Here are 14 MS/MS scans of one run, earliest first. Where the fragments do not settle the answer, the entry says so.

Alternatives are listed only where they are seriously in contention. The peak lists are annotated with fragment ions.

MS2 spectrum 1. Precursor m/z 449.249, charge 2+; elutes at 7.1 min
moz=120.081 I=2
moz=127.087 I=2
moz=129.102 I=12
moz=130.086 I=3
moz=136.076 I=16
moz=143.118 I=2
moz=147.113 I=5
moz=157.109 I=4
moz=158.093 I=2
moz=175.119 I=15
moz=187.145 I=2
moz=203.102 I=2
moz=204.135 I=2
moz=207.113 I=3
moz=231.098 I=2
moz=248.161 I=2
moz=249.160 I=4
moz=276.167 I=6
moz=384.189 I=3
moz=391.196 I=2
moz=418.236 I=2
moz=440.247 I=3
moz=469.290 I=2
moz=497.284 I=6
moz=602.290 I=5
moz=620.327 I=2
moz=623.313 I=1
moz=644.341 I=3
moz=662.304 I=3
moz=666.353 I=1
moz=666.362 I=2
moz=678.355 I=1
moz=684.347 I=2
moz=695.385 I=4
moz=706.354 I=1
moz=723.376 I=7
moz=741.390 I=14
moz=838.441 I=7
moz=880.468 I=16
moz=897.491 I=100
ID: no reliable match

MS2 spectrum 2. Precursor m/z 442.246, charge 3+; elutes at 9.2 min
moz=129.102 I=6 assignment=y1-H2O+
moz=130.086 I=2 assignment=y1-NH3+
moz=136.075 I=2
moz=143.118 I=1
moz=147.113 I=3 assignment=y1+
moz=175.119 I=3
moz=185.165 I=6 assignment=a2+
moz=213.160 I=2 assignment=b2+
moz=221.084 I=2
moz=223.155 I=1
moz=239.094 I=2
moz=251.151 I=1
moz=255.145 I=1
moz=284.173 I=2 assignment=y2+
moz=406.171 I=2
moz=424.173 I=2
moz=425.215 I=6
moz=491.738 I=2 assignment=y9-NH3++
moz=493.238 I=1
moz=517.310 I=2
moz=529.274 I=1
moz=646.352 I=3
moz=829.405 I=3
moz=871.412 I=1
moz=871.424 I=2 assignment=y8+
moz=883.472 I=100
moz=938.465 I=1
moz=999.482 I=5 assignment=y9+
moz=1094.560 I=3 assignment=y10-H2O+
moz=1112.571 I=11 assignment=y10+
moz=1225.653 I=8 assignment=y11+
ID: VLLQGK[+14.0157]GDSEHK
Probability: 60%
Other candidates: VLLQGKGDSE[+14.0157]HK, 15%; VLLQGKGD[+14.0157]SEHK, 10%
These differ only in where the modification sits.

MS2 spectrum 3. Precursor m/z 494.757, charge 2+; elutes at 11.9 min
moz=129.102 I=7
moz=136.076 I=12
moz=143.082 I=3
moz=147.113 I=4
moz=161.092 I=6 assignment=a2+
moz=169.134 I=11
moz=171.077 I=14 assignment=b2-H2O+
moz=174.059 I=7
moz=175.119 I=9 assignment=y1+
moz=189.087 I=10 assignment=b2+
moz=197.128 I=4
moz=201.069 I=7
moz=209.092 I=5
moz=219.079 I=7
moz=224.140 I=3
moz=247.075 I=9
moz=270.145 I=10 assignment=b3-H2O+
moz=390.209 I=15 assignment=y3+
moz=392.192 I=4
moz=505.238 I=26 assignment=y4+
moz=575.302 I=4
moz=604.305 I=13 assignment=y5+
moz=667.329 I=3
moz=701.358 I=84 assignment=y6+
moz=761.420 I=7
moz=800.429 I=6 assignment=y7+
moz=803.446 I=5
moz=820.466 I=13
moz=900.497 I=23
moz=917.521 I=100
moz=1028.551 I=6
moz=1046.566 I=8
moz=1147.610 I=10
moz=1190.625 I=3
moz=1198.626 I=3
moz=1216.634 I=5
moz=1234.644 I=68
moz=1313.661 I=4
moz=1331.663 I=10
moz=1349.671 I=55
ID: STVPVN[+0.9840]TNR
Probability: 98%
Theoretical neutral mass: 987.4985 Da; Explained intensity: 32%

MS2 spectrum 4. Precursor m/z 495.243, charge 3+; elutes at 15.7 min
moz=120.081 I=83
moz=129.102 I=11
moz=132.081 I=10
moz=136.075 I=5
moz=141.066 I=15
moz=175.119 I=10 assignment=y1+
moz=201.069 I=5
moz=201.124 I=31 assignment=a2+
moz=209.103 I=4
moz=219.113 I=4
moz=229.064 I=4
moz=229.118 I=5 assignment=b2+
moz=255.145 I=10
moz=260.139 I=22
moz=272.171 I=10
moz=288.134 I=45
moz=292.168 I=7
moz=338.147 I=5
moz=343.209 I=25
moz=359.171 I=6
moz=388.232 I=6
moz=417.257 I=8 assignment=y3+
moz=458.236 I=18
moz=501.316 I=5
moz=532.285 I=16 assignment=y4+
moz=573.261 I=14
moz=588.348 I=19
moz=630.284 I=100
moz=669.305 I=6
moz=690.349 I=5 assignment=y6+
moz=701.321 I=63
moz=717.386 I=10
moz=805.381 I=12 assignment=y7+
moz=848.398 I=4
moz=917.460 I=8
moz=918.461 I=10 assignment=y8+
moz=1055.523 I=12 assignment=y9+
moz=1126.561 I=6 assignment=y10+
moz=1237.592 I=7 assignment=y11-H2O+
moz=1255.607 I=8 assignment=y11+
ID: DLEAHIDSAN[+0.9840]KNR
Probability: 95%
Theoretical neutral mass: 1482.7063 Da; Explained intensity: 20%

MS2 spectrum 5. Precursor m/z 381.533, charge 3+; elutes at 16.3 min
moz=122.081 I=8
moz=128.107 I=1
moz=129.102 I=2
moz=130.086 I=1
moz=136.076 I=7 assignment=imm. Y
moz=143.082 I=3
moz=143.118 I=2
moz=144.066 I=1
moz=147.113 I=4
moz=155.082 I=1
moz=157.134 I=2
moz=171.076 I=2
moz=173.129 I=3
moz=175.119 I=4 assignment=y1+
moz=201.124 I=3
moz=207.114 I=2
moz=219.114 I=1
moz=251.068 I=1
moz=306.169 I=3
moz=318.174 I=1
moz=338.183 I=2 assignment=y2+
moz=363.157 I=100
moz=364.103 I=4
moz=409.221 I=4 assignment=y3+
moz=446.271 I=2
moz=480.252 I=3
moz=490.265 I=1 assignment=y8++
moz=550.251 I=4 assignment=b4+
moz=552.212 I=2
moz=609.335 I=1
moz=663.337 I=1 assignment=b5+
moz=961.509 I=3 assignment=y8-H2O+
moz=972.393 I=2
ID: YEK[+14.0157]DIAAYR
Probability: 50%
Other candidates: YE[+14.0157]KDIAAYR, 15%; YEKD[+14.0157]IAAYR, 10%
These differ only in where the modification sits.

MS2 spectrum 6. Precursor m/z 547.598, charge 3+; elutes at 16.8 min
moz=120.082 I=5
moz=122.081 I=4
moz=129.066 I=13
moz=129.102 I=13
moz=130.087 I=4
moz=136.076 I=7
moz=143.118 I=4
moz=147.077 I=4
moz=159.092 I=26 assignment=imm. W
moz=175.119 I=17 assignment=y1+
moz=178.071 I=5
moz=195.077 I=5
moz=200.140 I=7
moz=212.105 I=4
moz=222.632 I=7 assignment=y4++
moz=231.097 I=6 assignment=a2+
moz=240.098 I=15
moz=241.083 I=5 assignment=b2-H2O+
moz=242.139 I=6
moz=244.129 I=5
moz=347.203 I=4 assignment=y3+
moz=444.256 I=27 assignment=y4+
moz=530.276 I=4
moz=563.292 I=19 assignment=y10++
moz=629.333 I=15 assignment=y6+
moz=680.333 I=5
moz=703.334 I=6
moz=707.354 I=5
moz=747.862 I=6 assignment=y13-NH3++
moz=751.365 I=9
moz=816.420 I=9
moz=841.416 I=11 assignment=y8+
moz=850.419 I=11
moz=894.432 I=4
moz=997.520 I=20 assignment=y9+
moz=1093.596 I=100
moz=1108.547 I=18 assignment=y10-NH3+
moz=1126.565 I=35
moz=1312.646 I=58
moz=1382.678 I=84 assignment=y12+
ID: EQ[+0.9840]AWQRPDGQPATR
Probability: 65%
Other candidates: EQAWQ[+0.9840]RPDGQPATR, 5%
These differ only in where the modification sits.

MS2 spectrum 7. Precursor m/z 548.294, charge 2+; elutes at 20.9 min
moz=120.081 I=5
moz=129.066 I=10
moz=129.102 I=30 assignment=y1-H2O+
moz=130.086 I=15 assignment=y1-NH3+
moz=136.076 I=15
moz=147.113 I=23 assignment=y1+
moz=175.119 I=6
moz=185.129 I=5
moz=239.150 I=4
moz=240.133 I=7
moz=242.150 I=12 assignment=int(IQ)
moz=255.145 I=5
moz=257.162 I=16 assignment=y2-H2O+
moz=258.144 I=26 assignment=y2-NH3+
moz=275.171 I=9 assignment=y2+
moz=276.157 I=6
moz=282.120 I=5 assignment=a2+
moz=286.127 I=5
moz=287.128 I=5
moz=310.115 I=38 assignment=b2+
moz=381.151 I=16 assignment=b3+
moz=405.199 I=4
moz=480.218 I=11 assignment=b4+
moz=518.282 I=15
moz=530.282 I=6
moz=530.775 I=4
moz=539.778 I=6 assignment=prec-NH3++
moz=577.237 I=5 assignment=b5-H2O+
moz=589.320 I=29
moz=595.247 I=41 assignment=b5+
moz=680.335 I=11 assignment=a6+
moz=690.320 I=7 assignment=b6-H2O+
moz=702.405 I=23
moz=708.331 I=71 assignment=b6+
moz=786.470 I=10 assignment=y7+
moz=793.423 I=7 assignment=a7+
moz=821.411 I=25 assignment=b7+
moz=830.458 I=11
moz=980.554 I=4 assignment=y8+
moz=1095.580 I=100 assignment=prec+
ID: DH[+57.0215]AVDLIQK
Probability: 45%
Other candidates: [+57.0215]-DHAVDLIQK, 25%
These differ only in where the modification sits.

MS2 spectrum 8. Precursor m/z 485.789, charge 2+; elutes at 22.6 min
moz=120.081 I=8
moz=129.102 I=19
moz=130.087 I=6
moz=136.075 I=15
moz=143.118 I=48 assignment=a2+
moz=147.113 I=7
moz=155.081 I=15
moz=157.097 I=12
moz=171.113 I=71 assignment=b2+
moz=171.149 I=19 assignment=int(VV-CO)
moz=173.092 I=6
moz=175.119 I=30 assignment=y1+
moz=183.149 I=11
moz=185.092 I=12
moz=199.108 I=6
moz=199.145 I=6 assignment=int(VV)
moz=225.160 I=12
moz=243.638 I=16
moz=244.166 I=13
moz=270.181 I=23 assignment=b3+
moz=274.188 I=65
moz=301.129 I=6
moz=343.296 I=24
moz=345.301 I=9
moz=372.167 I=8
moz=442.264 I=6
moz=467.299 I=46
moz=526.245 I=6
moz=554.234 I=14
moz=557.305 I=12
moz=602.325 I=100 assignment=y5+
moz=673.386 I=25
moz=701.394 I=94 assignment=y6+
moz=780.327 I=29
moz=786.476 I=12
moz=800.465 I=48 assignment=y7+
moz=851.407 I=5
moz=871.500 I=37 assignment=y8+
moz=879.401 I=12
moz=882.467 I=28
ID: VAVVN[+0.9840]QIAR
Probability: 60%
Other candidates: VAVVNQ[+0.9840]IAR, 35%
These differ only in where the modification sits.

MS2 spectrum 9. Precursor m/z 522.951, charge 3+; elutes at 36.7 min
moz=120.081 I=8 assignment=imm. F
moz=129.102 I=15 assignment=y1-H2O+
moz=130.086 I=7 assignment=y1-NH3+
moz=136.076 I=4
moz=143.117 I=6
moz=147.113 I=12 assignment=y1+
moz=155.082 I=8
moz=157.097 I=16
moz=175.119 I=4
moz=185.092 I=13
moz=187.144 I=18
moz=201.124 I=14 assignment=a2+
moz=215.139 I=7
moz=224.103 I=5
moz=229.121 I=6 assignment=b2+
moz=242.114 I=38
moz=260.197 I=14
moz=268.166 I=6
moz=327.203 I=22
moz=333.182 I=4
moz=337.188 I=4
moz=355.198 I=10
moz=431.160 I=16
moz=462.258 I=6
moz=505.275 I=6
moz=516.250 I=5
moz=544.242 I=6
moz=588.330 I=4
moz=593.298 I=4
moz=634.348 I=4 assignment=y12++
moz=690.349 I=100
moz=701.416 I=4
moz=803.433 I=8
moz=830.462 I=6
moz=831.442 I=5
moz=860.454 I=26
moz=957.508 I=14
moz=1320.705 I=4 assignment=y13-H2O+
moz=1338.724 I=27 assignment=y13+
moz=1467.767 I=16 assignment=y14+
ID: VEASISK[+14.0157]ASSFLGEK
Probability: 35%

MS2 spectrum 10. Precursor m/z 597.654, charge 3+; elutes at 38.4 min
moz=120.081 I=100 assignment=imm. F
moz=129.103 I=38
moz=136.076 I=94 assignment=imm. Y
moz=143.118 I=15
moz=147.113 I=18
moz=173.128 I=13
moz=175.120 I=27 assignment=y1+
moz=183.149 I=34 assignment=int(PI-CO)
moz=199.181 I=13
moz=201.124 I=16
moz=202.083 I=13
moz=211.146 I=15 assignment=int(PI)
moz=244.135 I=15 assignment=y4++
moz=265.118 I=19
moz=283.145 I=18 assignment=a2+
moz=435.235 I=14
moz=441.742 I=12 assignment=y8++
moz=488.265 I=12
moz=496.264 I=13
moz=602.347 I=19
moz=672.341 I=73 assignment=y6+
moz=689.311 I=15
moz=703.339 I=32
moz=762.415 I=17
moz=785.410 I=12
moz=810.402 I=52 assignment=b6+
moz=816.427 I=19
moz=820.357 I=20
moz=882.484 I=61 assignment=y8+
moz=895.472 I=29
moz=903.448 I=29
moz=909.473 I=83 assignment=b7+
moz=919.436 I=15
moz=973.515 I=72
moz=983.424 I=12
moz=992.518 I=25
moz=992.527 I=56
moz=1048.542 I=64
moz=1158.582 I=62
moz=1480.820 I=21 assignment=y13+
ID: FYEDK[+14.0157]IVPIGQPSQR
Probability: 25%
Other candidates: FYE[+14.0157]DKIVPIGQPSQR, 5%; FYED[+14.0157]KIVPIGQPSQR, 5%
These differ only in where the modification sits.

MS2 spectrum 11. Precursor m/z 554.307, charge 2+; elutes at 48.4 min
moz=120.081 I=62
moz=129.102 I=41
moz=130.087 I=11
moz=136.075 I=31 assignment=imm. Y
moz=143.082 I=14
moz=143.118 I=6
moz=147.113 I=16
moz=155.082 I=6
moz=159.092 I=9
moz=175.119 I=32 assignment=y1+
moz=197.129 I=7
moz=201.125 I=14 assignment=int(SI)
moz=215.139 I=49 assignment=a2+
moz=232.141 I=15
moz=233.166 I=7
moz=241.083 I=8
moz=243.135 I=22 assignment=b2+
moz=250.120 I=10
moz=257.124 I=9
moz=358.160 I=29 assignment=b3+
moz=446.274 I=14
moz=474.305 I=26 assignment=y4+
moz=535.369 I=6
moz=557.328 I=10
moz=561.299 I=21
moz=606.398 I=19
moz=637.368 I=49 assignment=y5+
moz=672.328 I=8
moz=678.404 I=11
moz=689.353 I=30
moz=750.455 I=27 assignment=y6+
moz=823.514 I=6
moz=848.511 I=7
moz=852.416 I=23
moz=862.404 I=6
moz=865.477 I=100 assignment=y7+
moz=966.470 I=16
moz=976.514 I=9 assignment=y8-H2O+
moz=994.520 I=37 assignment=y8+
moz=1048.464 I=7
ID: LQ[+0.9840]DLYSIVR
Probability: 99%
Theoretical neutral mass: 1106.5972 Da; Explained intensity: 51%

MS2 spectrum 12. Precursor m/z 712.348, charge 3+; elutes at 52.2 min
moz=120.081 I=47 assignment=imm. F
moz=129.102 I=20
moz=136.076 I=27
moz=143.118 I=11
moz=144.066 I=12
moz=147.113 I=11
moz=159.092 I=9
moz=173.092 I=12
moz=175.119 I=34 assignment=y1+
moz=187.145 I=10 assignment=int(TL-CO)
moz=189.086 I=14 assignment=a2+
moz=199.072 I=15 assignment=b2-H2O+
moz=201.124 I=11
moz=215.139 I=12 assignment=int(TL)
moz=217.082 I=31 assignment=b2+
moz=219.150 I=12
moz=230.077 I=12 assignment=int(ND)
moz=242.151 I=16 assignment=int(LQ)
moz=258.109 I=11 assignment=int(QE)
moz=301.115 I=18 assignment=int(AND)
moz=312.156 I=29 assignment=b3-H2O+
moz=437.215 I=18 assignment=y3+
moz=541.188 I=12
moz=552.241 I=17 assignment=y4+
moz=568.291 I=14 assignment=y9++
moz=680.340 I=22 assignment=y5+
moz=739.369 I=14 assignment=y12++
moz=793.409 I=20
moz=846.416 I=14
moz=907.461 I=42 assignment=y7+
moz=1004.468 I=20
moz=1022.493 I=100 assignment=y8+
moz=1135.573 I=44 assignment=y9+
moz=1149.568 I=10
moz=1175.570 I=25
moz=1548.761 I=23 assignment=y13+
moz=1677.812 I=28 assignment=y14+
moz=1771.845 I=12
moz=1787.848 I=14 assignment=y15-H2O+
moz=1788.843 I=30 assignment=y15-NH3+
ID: DTLQEANDILN[+0.9840]NLKDFDR
Probability: 95%
Theoretical neutral mass: 2134.0178 Da; Explained intensity: 72%

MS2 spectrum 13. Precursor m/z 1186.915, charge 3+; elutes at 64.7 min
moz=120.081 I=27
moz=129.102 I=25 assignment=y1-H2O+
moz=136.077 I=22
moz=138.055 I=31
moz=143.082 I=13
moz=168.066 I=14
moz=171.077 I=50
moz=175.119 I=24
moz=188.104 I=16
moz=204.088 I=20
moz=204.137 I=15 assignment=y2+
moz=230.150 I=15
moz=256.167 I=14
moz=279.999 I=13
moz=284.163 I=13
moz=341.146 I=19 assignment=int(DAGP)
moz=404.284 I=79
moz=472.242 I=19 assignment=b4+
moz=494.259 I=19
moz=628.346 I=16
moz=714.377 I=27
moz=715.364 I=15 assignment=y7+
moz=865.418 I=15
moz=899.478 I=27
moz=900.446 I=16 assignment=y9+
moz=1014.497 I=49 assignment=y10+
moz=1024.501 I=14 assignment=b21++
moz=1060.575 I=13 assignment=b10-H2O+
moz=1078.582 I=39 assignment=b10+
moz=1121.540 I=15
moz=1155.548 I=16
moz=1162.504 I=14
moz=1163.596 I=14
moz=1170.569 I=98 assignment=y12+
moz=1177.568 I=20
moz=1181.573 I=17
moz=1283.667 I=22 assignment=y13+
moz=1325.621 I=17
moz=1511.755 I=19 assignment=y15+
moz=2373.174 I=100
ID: EDKVPGPLEIPSGMEDAGPGADIIGVNGQGPN[+0.9840]LEGK
Probability: 55%
Other candidates: EDKVPGPLEIPSGMEDAGPGADIIGVNGQ[+0.9840]GPNLEGK, 30%
These differ only in where the modification sits.

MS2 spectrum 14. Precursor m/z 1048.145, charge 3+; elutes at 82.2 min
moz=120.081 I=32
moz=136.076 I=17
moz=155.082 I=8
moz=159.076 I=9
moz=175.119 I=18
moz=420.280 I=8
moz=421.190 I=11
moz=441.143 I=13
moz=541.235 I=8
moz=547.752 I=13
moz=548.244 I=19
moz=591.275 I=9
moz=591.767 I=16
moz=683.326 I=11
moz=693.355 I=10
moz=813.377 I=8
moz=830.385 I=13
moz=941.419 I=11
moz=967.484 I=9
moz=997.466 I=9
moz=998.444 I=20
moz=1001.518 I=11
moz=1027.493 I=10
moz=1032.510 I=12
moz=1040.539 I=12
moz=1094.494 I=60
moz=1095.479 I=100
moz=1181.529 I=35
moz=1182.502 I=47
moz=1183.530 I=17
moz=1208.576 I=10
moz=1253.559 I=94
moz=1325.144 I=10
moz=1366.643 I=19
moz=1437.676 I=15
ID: not identified

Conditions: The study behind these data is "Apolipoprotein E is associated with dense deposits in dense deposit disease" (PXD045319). The specimen is from Homo sapiens. Sample details: material: laser-microdissected glomeruli (FFPE kidney biopsy). Cleavage enzyme: trypsin.